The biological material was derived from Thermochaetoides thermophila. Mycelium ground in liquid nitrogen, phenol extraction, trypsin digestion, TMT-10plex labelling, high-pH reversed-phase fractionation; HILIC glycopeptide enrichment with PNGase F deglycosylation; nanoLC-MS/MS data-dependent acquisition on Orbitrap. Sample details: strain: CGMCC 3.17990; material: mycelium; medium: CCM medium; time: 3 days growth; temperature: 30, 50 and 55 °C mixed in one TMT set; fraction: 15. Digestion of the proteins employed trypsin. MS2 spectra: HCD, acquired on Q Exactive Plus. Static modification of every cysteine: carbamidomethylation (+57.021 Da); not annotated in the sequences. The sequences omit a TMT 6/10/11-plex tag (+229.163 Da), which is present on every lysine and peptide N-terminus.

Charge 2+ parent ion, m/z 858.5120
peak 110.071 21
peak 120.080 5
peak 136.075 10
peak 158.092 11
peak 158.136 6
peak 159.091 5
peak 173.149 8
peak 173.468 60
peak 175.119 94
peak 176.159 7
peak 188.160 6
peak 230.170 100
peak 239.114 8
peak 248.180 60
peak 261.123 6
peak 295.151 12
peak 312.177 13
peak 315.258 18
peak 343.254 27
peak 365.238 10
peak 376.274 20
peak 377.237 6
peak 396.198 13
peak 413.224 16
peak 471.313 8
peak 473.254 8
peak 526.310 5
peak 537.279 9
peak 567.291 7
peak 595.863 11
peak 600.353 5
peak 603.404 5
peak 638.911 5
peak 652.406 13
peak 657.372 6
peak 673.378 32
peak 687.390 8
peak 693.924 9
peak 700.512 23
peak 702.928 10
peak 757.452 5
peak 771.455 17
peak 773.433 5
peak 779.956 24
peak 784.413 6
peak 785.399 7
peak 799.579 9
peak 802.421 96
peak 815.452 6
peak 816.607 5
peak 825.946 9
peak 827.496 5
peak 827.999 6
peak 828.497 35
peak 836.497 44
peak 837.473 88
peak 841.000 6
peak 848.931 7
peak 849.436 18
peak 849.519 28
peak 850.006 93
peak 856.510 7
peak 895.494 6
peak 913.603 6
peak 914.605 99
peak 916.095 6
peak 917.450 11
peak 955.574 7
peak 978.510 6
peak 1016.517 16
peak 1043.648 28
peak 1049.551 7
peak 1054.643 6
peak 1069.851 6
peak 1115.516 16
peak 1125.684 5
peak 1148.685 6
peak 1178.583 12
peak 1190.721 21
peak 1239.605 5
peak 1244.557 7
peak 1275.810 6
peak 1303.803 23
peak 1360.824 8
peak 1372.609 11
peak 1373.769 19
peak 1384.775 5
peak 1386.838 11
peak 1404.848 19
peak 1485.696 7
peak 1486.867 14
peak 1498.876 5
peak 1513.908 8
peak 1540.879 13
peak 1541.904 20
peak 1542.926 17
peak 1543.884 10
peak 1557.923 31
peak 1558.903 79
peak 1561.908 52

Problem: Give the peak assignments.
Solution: {"immonium H": 110.071, "immonium F": 120.080, "y(1)-NH3": 158.092, "y(1)": 175.119, "intact tag": 230.170, "internal TH": 239.114, "y(2)-NH3": 295.151, "y(2)": 312.177, "a(1)": 315.258, "b(1)": 343.254, "y(3)-NH3": 396.198, "y(3)": 413.224, "y(4)": 526.310, "b(6)²⁺": 595.863, "b(7)²⁺": 652.406, "y(5)": 673.378, "y(9)²⁺": 687.390, "b(8)-H2O²⁺": 693.924, "b(2)": 700.512, "b(8)²⁺": 702.928, "b(9)²⁺": 771.455, "y(6)-H2O": 784.413, "y(6)-NH3": 785.399, "b(3)": 799.579, "y(6)": 802.421, "precursor-NH3²⁺": 850.006, "b(4)": 914.605, "y(7)": 917.450, "y(8)": 1016.517, "b(5)": 1043.648, "b(6)": 1190.721, "a(7)": 1275.810, "b(7)": 1303.803, "y(9)": 1373.769, "b(8)-H2O": 1386.838, "b(8)": 1404.848, "a(9)": 1513.908, "b(9)": 1541.904}

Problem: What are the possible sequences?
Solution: LKVDEFITHR, confident

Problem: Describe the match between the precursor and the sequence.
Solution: We calculate m/z 858.5141, so the error is -2.4 ppm.

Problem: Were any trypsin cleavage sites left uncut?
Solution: Yes: after K2 (1 in all).

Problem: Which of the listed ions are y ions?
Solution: y1, y2, y3, y4, y5, y6, y7, y8 and y9.